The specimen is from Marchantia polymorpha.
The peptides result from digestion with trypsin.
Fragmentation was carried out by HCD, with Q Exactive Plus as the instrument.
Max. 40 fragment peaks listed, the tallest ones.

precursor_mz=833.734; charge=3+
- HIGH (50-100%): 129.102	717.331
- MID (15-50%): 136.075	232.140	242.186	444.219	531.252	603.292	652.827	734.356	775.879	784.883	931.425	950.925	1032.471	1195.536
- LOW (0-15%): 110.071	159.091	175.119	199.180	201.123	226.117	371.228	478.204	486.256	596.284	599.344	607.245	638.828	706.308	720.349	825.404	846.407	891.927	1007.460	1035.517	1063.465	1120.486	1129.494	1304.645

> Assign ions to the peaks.
| m/z | ion |
|---|---|
| 175.119 | y1 |
| 232.140 | y2 |
| 444.219 | y4 |
| 531.252 | y5 |
| 717.331 | y6 |
| 931.425 | y8 |
| 1032.471 | y9 |
| 1195.536 | y10 |
| 950.925 | y17 2+ |
| 1007.460 | y18 2+ |
| 1129.494 | y20 2+ |
| 242.186 | b2 |
| 371.228 | b3 |
| 486.256 | b4 |
| 599.344 | b5 |
| 603.292 | b11 2+ |
| 1304.645 | b12 |
| 652.827 | b12 2+ |
| 734.356 | b13 2+ |
| 784.883 | b14 2+ |
| 891.927 | b16 2+ |
| 1120.486 | y20-H2O 2+ |
| 775.879 | b14-H2O 2+ |
| 825.404 | b15-H2O 2+ |
| 201.123 | int(TV) |
| 478.204 | int(PGHAD) |
| 607.245 | int(PGHADE) |
| 110.071 | immonium H |
| 136.075 | immonium Y |
| 159.091 | immonium W |

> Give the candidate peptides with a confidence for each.
#1 LKEDLPGHADEVYTVDWSPDGR | secure

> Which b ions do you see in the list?
b2, b3, b4, b5, b11, b12, b13, b14 and b16.

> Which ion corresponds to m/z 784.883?
m/z 784.883 is assigned as b14 2+, that is, the first 14 residues (LKEDLPGHADEVYT), charge 2+.

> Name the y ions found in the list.
y1, y2, y4, y5, y6, y8, y9, y10, y17, y18 and y20.

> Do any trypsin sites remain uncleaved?
1 missed, following K2.